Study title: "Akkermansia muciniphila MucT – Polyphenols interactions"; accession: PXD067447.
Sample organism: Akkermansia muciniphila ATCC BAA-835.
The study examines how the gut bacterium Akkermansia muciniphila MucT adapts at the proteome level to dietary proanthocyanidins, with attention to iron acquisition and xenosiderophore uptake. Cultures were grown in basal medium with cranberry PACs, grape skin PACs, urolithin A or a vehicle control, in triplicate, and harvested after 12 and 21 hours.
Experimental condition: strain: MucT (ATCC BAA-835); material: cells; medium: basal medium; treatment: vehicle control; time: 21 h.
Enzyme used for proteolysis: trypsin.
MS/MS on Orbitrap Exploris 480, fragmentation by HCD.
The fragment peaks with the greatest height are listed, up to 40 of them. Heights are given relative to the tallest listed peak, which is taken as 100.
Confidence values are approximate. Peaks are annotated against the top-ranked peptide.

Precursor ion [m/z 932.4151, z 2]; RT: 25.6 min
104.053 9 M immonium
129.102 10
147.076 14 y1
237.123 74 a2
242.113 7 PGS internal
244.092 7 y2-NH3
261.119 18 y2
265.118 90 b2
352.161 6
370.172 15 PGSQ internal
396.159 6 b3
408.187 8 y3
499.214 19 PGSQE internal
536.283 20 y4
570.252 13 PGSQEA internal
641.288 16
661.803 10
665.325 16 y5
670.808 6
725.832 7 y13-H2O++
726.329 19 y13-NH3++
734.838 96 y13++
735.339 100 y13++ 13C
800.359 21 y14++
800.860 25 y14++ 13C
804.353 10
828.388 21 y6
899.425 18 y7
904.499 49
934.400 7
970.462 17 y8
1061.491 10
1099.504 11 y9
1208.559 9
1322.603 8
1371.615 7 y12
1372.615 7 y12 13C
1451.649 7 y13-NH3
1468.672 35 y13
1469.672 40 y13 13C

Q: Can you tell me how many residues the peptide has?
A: 16 residues.

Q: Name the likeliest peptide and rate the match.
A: TYMPGSQEAAYEKFNQ, probability 0.99

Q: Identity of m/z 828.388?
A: The peak at m/z 828.388 is the ion y6, which here means the last 6 residues (YEKFNQ), charge 1+.

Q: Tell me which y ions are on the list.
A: y1, y2, y3, y4, y5, y6, y7, y8, y9, y12, y13 and y14.